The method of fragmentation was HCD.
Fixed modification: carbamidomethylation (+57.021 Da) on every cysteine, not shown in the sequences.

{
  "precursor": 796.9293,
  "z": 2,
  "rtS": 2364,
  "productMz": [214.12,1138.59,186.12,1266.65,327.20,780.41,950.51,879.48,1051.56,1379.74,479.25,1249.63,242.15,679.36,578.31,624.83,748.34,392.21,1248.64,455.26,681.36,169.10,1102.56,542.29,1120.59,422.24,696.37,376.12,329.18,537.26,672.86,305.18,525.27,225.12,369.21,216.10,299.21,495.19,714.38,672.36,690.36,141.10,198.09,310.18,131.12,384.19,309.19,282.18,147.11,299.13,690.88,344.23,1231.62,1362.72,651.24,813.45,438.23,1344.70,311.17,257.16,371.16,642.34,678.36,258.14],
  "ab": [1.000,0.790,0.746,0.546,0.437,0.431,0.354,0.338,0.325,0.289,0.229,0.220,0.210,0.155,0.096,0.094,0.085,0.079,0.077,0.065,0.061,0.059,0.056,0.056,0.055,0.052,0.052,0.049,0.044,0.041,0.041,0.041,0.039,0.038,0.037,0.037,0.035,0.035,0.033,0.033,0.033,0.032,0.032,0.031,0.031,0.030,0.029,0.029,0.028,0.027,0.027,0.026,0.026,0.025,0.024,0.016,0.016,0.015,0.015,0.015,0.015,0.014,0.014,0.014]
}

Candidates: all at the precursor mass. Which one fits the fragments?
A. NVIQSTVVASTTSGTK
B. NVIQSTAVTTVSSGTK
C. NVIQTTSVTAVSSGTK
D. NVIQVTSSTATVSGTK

Selected: B, NVIQSTAVTTVSSGTK. Ion matches (b and y): 13 for A, 20 for B, 12 for C and 11 for D.

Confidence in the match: very strong
Fragment annotation: y1 (147.11); a2 (186.12); internal QS-H2O (198.09); b2 (214.12); internal QS (216.10); internal IQ (242.15); a3 (299.21); y3 (305.18); b3-H2O (309.19); b3-NH3 (310.18); internal IQS-H2O (311.17); b3 (327.20); internal IQS (329.18); y4 (392.21); b4-NH3 (438.23); b4 (455.26); y5 (479.25); b5-NH3 (525.27); b5 (542.29); y6 (578.31); y13-H2O(2+) (624.83); y7 (679.36); y14-H2O(2+) (681.36); y14(2+) (690.36); b7-H2O (696.37); b7 (714.38); y8 (780.41); b8 (813.45); y9 (879.48); y10 (950.51); y11 (1051.56); y12-H2O (1120.59); y12 (1138.59); y13-H2O (1248.64); y13-NH3 (1249.63); y13 (1266.65); y14-NH3 (1362.72); y14 (1379.74)